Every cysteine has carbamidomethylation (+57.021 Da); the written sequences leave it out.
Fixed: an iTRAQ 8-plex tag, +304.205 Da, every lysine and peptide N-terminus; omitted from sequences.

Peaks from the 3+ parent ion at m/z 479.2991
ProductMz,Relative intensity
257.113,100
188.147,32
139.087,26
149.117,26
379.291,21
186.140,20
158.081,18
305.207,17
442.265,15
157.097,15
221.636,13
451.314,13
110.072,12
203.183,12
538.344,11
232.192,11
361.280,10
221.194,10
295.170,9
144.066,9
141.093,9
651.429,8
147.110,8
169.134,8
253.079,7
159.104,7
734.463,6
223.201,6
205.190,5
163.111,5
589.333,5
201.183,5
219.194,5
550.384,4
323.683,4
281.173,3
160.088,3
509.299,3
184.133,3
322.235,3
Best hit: HFLPVSK
How sure: 99%
Mods: only the fixed ones | Bonds covered: 5 of 6 | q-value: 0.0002 | Measured neutral mass: 1434.875 Da | Stretches of unproven order: P4-V5
Fragment assignments: whole tag 305.21 | b(1) 442.27 | b(1)++ 221.64 | y(1) 451.31 | immonium H 110.07 | y(2) 538.34 | b(2)++ 295.17 | y(4) 734.46 | b(2) 589.33

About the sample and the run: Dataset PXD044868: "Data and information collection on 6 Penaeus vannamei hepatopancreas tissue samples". Source species: Penaeus vannamei. Peptides were produced with trypsin as the protease. Instrument: Q Exactive HF.